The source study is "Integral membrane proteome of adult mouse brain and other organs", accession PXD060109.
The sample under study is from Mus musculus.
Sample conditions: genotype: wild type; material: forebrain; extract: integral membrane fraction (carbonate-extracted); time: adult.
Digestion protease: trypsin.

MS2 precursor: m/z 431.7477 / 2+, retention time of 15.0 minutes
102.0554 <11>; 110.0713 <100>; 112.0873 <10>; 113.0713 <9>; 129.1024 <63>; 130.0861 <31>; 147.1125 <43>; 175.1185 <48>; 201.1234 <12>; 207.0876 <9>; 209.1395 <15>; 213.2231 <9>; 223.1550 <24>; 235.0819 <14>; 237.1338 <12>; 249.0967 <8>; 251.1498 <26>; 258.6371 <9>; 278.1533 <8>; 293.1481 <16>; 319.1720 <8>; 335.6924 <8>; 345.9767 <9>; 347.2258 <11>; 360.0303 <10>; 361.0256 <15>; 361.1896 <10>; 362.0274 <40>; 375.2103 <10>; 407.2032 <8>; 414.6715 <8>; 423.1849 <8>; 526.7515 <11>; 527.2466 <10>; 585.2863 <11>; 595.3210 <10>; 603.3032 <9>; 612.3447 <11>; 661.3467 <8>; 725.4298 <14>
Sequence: HLQHSIK
How sure: very strong
Next best: none
Chemical formula: C38H63N13O10; Monoisotopic mass: 861.4821 Da; Mass error: -1.4 ppm; Share of listed intensity explained: 55%; Bond coverage: 5 of 6; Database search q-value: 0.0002; Source protein: Adhesion G protein-coupled receptor B3 (Adgrb3, Q80ZF8); Protein positions: 574-580; Measured neutral mass: 861.481 Da; Residues whose order the peaks leave open: Q3-H4
Matched peaks:
mz,ion
147.1125,y1
347.2258,y3
612.3447,y5
725.4298,y6
251.1498,b2
258.6371,b4++
603.3032,b5
129.1024,y1-H2O
130.0861,y1-NH3
595.3210,y5-NH3
585.2863,b5-H2O
293.1481,b5-H2O++
223.1550,a2
201.1234,int SI
110.0713,imm H